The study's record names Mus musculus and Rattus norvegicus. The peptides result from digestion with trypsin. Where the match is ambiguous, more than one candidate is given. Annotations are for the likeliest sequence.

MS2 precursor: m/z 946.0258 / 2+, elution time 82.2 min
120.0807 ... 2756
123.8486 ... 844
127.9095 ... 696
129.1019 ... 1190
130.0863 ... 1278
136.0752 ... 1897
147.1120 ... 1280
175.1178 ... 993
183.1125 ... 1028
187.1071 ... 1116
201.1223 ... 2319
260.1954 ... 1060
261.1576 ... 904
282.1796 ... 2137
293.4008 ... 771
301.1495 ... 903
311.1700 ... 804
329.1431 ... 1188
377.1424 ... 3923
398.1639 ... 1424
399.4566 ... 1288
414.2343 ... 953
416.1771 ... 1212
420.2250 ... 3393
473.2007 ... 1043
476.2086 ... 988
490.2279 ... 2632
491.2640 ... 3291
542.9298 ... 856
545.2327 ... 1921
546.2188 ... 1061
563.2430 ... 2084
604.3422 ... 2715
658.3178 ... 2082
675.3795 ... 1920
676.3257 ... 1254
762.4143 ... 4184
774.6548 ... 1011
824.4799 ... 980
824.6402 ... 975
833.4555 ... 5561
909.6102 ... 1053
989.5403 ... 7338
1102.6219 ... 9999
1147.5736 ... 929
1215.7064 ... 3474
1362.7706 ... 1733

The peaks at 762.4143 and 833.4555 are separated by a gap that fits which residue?
The peaks are 71.0412 apart, matching alanine (A) with residue mass 71.0371.

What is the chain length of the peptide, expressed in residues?
The peptide is 17 residues long.

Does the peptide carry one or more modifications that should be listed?
Reportable modification: yes; formylation on K9 and carbamidomethylation on C15.

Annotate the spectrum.
y10 = 1102.62 | y9 = 989.54 | y8 = 833.46 | y7 = 762.41 | internal-NDF = 377.14 | y11 = 1215.71 | y3 = 420.23 | y4 = 491.26 | imm F = 120.08 | y5 = 604.34 | internal-NDFI = 490.23 | b2 = 201.12 | b3-H2O = 282.18 | b6-H2O = 658.32 | y6 = 675.38 | y12 = 1362.77 | y1 = 147.11 | y1-NH3 = 130.09 | b6 = 676.33 | internal-SVND = 416.18 | y1-H2O = 129.10 | internal-VND = 329.14 | internal-SV = 187.11 | y2 = 260.20 | b2-H2O = 183.11 | internal-VNDF = 476.21 | b4 = 414.23 | internal-FI = 261.16 | internal-SVN = 301.15

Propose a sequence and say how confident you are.
ISVNDFIIK(fo)ASALAC(cam)LK
Probability correct: 90%
Other possibilities: none in contention

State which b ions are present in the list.
b2, b4 and b6.